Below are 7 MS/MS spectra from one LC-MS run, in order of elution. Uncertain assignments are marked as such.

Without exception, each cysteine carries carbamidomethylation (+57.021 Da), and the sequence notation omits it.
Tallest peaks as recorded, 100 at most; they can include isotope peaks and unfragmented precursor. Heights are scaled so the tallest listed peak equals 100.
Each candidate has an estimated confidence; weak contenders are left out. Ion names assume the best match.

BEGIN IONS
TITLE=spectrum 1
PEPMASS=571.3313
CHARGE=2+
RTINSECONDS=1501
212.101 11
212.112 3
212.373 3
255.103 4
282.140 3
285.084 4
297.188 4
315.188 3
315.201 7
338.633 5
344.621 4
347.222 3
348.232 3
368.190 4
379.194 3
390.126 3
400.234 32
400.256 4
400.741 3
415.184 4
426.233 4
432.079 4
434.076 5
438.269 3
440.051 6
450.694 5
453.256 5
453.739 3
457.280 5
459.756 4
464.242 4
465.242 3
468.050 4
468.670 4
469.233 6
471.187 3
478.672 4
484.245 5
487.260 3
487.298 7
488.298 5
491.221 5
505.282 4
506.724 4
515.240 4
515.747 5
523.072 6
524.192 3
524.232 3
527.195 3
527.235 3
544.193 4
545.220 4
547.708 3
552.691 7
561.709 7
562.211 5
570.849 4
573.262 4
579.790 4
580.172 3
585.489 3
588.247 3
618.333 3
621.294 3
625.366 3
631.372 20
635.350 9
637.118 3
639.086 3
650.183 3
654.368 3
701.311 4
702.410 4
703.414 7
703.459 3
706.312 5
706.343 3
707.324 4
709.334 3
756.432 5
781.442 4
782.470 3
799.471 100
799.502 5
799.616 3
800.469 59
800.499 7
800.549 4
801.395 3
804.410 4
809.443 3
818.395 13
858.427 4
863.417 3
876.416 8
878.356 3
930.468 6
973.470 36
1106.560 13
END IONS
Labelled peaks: 631.372 [y7]; 702.410 [y8]; 400.234 [y9(2+)]; 400.256 [y4-18]; 212.101 [b3-18]
Candidates:
  ASALPAGGVATVK: 85%

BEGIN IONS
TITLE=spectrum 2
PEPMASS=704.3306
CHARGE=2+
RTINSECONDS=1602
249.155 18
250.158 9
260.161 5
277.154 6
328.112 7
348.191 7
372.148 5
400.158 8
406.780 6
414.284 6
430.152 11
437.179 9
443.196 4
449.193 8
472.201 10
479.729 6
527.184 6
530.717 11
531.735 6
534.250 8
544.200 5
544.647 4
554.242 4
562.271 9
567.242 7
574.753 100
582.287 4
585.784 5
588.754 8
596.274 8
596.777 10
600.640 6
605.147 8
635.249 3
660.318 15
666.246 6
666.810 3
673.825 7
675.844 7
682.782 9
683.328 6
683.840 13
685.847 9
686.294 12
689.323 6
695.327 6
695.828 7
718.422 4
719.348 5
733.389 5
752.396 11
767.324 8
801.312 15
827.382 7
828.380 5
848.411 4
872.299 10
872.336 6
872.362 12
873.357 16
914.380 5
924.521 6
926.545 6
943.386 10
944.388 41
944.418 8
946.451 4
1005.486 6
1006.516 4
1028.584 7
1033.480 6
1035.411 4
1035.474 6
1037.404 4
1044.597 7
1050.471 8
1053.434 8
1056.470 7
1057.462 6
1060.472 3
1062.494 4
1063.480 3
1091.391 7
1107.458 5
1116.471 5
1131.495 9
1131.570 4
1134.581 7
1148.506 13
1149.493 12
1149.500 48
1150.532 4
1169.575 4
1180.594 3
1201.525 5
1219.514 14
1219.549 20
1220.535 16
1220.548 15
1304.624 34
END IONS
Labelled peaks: 260.161 [y3]; 689.323 [y7]; 1060.472 [y10]; 1131.495 [y11]; 277.154 [b2]; 348.191 [b3]; 582.287 [b5]; 719.348 [b6]; 1033.480 [b9]; 1148.506 [b10]; 574.753 [b10(2+)]; 1219.549 [b11]; 666.810 [b12(2+)]; 944.418 [b8-18]; 1201.525 [b11-18]; 249.155 [a2]; 695.327 [parent-18(2+)]; 695.828 [parent-17(2+)]; 1220.548 [b11 iso1]
Candidates:
  YLAAYHQDADALG: 99%

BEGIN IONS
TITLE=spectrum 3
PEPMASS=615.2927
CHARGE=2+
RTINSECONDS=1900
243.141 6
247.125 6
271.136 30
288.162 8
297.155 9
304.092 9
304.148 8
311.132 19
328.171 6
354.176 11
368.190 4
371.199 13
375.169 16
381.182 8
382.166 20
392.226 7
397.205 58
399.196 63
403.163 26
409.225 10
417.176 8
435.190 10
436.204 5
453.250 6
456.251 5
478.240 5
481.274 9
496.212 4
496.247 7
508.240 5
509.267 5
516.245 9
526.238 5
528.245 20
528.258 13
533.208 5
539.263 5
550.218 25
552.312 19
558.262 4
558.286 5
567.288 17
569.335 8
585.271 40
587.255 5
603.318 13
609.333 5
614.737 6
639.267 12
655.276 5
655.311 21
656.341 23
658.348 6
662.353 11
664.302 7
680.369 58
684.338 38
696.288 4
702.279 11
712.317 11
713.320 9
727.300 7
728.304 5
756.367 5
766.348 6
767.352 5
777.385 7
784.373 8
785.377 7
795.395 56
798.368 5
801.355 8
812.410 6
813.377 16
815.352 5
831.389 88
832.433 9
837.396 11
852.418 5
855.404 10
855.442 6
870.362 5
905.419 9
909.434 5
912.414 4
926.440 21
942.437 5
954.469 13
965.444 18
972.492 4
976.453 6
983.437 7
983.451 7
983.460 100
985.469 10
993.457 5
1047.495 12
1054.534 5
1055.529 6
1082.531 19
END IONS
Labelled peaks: 247.125 [y2]; 304.148 [y3]; 435.190 [y4]; 550.218 [y5]; 831.389 [y8]; 271.136 [b4]; 399.196 [b5]; 496.247 [b6]; 567.288 [b7]; 680.369 [b8]; 795.395 [b9]; 926.440 [b10]; 983.460 [b11]; 1082.531 [b12]; 417.176 [y4-18]; 813.377 [y8-18]; 942.437 [y9-17]; 381.182 [b5-18]; 382.166 [b5-17]; 478.240 [b6-18]; 662.353 [b8-18]; 777.385 [b9-18]; 965.444 [b11-18]; 1054.534 [a12]; 297.155 [int AQP]; 304.092 [int DMG]; 368.190 [int AAQP]; 397.205 [int PAID]; 403.163 [int DMGV]; 528.245 [int PAIDM]; 585.271 [int PAIDMG]; 1055.529 [a12 iso1]
Candidates:
  AGAAQPAIDMGVE: 99%

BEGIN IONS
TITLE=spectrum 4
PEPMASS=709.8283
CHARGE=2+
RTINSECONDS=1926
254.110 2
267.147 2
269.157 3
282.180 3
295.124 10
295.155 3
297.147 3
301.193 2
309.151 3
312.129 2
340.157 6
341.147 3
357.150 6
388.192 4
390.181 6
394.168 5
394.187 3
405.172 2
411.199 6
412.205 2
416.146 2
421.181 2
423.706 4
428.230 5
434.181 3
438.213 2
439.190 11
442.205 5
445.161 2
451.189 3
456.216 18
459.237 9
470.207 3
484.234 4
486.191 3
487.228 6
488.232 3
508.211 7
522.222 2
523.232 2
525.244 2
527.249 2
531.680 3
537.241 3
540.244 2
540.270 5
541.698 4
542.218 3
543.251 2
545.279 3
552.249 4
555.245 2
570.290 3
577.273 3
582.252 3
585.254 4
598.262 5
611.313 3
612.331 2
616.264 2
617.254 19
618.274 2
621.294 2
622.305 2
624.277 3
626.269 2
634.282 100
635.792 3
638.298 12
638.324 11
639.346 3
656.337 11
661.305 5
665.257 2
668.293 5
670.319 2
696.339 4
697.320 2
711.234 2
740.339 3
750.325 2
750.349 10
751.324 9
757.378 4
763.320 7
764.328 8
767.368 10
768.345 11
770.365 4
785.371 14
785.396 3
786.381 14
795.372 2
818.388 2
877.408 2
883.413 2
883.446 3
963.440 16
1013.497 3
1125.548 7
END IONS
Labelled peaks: 295.124 [y2]; 537.241 [y5]; 634.282 [y6]; 763.320 [y7]; 963.440 [y9]; 357.150 [b4]; 456.216 [b5]; 543.251 [b6]; 656.337 [b7]; 785.371 [b8]; 405.172 [y3-18]; 616.264 [y6-18]; 617.254 [y6-17]; 438.213 [b5-18]; 439.190 [b5-17]; 525.244 [b6-18]; 638.324 [b7-18]; 767.368 [b8-18]; 768.345 [b8-17]; 757.378 [a8]; 341.147 [int EPGG]; 487.228 [int PGGQF]; 488.232 [int PGGQF iso1]; 786.381 [b8 iso1]
Candidates:
  NGANVSLEPGGQFE: 99%

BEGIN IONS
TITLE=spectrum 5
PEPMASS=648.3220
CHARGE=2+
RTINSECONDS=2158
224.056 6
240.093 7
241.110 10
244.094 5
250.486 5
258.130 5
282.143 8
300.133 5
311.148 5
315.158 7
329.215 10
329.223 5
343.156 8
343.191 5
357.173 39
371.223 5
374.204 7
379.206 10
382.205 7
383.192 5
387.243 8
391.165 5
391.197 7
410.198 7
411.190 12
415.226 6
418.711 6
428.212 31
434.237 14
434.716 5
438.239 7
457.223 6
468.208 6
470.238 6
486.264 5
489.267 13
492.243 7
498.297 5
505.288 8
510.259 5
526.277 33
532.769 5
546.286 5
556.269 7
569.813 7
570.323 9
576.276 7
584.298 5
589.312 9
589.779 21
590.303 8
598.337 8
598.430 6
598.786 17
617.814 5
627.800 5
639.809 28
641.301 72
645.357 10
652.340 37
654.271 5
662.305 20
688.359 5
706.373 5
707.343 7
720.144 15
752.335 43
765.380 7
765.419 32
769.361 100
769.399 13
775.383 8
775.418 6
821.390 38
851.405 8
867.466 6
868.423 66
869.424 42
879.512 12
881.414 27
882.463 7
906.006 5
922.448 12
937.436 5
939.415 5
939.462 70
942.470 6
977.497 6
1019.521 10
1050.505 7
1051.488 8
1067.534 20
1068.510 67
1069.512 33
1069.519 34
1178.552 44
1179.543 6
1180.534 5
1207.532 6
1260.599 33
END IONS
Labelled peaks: 379.206 [y3]; 526.277 [y4]; 641.301 [y5]; 769.361 [y6]; 868.423 [y7]; 434.716 [y7(2+)]; 939.462 [y8]; 470.238 [y8(2+)]; 1068.510 [y9]; 598.786 [y10(2+)]; 357.173 [b3]; 428.212 [b4]; 752.335 [y6-17]; 851.405 [y7-17]; 922.448 [y8-17]; 1050.505 [y9-18]; 1051.488 [y9-17]; 1178.552 [y10-18]; 589.779 [y10-18(2+)]; 410.198 [b4-18]; 411.190 [b4-17]; 510.259 [b5-17]; 639.809 [parent-17(2+)]; 244.094 [int QD]; 869.424 [y7 iso1]; 1069.512 [y9 iso1]; 1069.519 [y9 iso1]
Candidates:
  VQQ[+0.9840]AVQDFFGR: 65%
  VQ[+0.9840]QAVQDFFGR: 30%
The doubt is over which residue is modified.

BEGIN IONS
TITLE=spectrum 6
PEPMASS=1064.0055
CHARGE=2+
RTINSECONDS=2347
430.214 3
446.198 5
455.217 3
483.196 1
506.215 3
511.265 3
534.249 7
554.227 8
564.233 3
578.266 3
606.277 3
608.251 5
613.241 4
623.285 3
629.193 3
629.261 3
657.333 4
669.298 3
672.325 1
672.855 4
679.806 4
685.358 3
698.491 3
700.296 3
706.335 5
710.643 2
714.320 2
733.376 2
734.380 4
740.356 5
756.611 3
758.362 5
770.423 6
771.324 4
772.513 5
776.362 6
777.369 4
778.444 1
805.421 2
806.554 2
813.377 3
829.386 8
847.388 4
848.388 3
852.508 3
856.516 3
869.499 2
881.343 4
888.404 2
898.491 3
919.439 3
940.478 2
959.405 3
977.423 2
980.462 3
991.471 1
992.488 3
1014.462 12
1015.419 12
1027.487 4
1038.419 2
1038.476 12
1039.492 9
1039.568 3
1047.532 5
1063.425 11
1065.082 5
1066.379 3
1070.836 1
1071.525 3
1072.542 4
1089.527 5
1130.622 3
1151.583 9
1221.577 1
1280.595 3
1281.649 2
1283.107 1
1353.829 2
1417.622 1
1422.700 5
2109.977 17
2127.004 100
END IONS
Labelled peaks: 629.261 [y6]; 700.296 [y7]; 771.324 [y8]; 1038.476 [y11]; 1151.583 [y12]; 1280.595 [y13]; 1422.700 [y15]; 1014.462 [y22(2+)]; 776.362 [b9]; 847.388 [b10]; 1089.527 [b12]; 758.362 [b9-18]; 829.386 [b10-18]; 1071.525 [b12-18]; 2127.004 [parent]; 777.369 [b9 iso1]; 848.388 [b10 iso1]
Candidates:
  VASGMSATAAEIPGLAASADHAE: 90%

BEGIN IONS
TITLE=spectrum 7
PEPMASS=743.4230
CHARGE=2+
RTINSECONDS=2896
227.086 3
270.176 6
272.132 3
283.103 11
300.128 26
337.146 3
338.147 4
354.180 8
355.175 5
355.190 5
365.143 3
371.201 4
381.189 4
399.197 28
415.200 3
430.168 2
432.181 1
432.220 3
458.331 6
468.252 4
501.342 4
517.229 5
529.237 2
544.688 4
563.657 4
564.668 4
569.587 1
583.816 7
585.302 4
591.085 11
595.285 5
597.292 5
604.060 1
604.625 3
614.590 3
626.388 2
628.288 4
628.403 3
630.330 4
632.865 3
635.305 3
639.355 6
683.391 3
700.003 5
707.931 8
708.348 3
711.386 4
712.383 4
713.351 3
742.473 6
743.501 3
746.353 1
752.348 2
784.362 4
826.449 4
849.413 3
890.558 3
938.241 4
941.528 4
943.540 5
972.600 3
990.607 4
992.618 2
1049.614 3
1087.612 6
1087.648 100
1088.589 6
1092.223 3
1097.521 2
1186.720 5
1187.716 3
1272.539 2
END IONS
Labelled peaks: 458.331 [y4]; 990.607 [y9]; 1087.648 [y10]; 1186.720 [y11]; 300.128 [b3]; 399.197 [b4]; 597.292 [b6]; 972.600 [y9-18]; 283.103 [b3-17]; 381.189 [b4-18]; 784.362 [b8-17]; 272.132 [a3]; 371.201 [a4]; 432.220 [int FGNL]; 1187.716 [y11 iso1]
Candidates:
  GNQVPTFGNLVLVK: 85%

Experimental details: Derived from Caulobacter vibrioides NA1000. Experimental condition: strain: NA1000; medium: PYE. The protease used was trypsin. The instrument used was timsTOF Pro.